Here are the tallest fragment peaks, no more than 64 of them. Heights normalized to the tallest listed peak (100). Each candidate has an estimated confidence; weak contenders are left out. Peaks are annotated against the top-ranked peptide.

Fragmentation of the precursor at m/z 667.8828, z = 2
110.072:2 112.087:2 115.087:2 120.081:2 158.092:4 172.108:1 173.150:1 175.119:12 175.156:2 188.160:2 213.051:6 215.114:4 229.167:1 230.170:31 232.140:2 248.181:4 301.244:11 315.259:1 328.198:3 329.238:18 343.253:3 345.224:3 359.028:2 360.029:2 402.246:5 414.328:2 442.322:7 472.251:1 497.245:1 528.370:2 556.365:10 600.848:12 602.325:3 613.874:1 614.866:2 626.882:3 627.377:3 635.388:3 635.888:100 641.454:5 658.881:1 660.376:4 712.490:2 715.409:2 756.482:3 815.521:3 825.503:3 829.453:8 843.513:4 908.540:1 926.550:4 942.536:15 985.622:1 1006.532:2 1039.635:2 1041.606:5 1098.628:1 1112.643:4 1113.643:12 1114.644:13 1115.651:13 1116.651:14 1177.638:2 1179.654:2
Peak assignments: 112.087 Imm-R-NH3 | 158.092 y1-NH3 | 175.119 y1 | 215.114 y2-NH3 | 230.170 tag ion | 232.140 y2 | 301.244 a1 | 328.198 y3-NH3 | 329.238 b1 | 345.224 y3 | 414.328 a2 | 442.322 b2 | 528.370 a3 | 556.365 b3 | 602.325 y6-CH4SO | 635.888 parent-CH4SO++ | 658.881 parent-H2O++ | 715.409 y7-CH4SO | 756.482 b5 | 815.521 a6 | 825.503 b6-H2O | 829.453 y8-CH4SO | 843.513 b6 | 926.550 b7-CH4SO | 942.536 y9-CH4SO | 1006.532 y9 | 1039.635 b8-CH4SO
Candidates, best first:
1) [TMT6plex]-VINISSM[Oxidation]LGR (very high, 99%)
Modified residues: a TMT 6/10/11-plex tag on the N-terminus and oxidation on M7 | Molecular formula: C54[13C]4H104N15[15N]O17S | Calculated monoisotopic mass: 1333.7591 Da | Explained intensity: 65% | Backbone bonds with an ion: 8 of 9 | Protein match: D-beta-hydroxybutyrate dehydrogenase, mitochondrial (BDH1, A0A9L0RNB2) | Order not shown by the fragments: I4-S5

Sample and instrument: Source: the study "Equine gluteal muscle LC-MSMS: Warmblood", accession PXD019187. Species of origin: Equus caballus. Recorded for this sample: strain: Warmblood; material: gluteus medius muscle; mixed groups: myofibrillar myopathy and control horses in one TMT10 set; extract: RIPA buffer protein extract, tryptic peptides. Proteolytic enzyme: trypsin. What were the spectra measured on? Q Exactive HF.